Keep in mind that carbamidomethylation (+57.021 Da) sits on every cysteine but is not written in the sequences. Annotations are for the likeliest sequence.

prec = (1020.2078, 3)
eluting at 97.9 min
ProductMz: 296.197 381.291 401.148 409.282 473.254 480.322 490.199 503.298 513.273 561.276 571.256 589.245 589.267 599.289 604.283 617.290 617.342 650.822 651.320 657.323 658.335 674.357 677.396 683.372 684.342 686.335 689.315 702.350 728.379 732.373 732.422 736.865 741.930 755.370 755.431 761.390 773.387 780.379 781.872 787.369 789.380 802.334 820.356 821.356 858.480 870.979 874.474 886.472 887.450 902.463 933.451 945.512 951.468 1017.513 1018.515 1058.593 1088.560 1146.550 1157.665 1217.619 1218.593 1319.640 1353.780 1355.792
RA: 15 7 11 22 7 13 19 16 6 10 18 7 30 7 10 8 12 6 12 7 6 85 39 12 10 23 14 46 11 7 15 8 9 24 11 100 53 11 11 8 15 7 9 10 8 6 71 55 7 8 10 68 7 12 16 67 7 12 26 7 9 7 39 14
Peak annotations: 503.298 [y4+] | 617.342 [y5+] | 674.357 [y6+] | 761.390 [y7+] | 874.474 [y8+] | 945.512 [y9+] | 473.254 [y9++] | 1058.593 [y10+] | 1157.665 [y11+] | 1353.780 [y13+] | 677.396 [y13++] | 870.979 [y17++] | 490.199 [b5+] | 589.267 [b6+] | 702.350 [b7+] | 773.387 [b8+] | 886.472 [b9+] | 1017.513 [b10+] | 1146.550 [b11+] | 732.422 [y14-H2O++] | 401.148 [b4-H2O+] | 571.256 [b6-H2O+] | 684.342 [b7-H2O+] | 755.370 [b8-H2O+] | 858.480 [a9+] | 296.197 [int PVV] | 409.282 [int PVVI] | 480.322 [int PVVIA]
Peptide: MGTEAVLALMEATATSQPVVIAISGNQTVR
Certainty: 0.50
Also possible: MGTEAVLALMEATATSQPVVIALSGNQTVR [0.50]
Neutral mass: 3057.602 Da

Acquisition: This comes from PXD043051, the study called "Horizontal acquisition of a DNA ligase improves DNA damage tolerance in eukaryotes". Sample origin: Adineta vaga. The peptides result from digestion with trypsin. Run on timsTOF Pro.